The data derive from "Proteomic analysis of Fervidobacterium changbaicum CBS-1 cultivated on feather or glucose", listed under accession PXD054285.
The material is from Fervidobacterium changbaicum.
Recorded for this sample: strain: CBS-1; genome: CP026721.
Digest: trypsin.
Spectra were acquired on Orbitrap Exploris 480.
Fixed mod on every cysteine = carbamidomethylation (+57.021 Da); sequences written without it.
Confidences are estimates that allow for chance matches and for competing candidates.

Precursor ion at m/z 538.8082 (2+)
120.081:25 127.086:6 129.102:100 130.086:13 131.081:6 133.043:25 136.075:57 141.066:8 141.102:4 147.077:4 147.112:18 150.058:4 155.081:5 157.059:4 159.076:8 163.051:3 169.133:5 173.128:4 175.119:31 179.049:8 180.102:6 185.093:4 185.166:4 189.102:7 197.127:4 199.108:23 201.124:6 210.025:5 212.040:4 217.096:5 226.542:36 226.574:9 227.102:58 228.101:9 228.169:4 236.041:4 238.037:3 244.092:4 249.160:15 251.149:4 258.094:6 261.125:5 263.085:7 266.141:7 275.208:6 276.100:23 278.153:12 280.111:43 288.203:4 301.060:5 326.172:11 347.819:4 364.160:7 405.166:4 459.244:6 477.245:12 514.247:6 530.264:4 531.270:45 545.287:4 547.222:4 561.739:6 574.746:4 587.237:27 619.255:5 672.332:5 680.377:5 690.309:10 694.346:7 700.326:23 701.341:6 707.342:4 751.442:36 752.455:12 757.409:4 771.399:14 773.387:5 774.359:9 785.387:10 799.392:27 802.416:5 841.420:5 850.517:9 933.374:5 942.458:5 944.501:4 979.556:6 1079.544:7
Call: PEVPEHIKK
Match confidence: 0.98
Modified residues: none | Molecular formula: C49H81N13O14 | Calculated mass: 1075.6026 Da | Mass error: -0.7 ppm | Share of listed intensity explained: 27% | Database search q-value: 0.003 | Protein's organism: Fervidobacterium changbaicum | Neutral mass: 1075.602 Da | Cleavage: one end was not made by the enzyme
Ion assignments:
147.112  y1 +K
275.208  y2 +K
751.442  y6
850.517  y7 +V
979.556  y8 +E
227.102  b2 +PE
326.172  b3 +V
802.416  b7
129.102  y1-H2O
130.086  y1-NH3
199.108  a2